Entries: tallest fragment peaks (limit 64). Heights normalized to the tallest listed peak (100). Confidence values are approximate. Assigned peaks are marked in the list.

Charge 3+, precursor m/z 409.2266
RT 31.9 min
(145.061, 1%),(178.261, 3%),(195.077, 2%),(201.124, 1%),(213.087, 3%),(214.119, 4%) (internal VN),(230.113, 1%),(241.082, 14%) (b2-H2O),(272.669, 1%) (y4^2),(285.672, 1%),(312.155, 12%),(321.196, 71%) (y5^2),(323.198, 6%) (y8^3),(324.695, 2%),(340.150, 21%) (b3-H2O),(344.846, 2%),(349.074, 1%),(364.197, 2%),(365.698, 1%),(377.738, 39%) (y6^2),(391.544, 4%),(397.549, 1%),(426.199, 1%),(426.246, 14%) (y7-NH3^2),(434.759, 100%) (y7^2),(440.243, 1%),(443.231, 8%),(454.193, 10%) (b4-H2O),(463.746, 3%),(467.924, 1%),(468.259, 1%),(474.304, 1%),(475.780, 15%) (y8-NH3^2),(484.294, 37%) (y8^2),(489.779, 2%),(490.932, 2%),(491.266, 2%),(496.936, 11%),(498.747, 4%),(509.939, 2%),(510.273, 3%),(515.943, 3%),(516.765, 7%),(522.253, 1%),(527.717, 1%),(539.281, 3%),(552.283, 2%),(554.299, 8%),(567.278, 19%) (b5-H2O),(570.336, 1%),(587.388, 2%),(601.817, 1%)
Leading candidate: EEVNIPNRRV (prob. 99%)
PTMs: none
Monoisotopic mass: 1224.6575 Da
Precursor mass error: +0.4 ppm
Backbone bonds with an ion: 5 of 9
Source protein: Methionine adenosyltransferase 2 subunit beta (MAT2B, Q9NZL9)
Measured neutral mass: 1224.658 Da
Order not shown by the fragments: N7-V10

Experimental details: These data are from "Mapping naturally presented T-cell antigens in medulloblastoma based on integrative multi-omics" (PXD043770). Sample origin: Homo sapiens. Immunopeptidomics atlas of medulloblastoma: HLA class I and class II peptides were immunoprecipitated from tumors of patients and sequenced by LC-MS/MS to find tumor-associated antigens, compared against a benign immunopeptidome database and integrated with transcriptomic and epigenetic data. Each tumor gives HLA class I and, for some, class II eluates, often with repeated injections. The sample: material: brain tumor tissue; clinical group: medulloblastoma; extract: HLA class I immunoprecipitation (W6/32). Digestion: none; peptides measured without protease treatment. These are CID spectra acquired on Orbitrap Fusion Lumos.